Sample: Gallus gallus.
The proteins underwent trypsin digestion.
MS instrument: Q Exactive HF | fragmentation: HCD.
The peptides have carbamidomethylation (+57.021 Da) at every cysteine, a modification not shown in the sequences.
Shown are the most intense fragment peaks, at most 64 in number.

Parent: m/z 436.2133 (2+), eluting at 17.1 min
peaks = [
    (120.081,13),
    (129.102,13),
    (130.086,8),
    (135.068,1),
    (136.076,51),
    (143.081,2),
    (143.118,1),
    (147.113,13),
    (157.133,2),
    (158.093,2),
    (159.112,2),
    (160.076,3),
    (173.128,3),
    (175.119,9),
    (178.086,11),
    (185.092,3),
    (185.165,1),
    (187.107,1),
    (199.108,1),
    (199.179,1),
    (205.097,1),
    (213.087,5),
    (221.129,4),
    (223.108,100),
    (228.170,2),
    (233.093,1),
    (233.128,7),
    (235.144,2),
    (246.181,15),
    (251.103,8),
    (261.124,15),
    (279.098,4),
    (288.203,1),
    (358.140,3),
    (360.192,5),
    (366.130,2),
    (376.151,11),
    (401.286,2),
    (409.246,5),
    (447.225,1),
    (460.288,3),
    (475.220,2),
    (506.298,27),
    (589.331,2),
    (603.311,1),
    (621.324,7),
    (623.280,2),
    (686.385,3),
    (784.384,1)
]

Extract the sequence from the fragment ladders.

Precursor record: m/z 436.2133 | charge 2+ | neutral mass 870.412 Da.

We read the y series from the C-terminus, starting from water plus a proton (19.018):
y1 147.113: +128.095 = K
y2 246.181: +99.068 = V
y3 409.246: +163.065 = Y
y4 506.298: +97.052 = P
y5 621.324: +115.026 = D
y6 784.384: +163.060 = Y
Gap between the last y ion and the whole peptide (MH+): 87.04 = S

b series, N-terminal residue first, counted from a proton (1.007):
b2 251.103: +250.096 = a gap that fits S + Y (order open)
b3 366.130: +115.027 = D

For the matched peptide, SYDPYVK, the calculated mass is 870.412 Da.

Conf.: confident
Annotation:
* 223.11 = a(2)+
* 136.08 = imm. Y
* 506.30 = y(4)+
* 246.18 = y(2)+
* 261.12 = int(PY)
* 129.10 = y(1)-H2O+
* 147.11 = y(1)+
* 376.15 = int(YDP)
* 130.09 = y(1)-NH3+
* 251.10 = b(2)+
* 233.13 = int(PY-CO)
* 621.32 = y(5)+
* 360.19 = int(PYV)
* 213.09 = int(DP)
* 409.25 = y(3)+
* 279.10 = int(YD)
* 185.09 = int(DP-CO)
* 228.17 = y(2)-H2O+
* 475.22 = int(DPYV)
* 366.13 = b(3)+
* 233.09 = b(2)-H2O+
* 784.38 = y(6)+
* 603.31 = y(5)-H2O+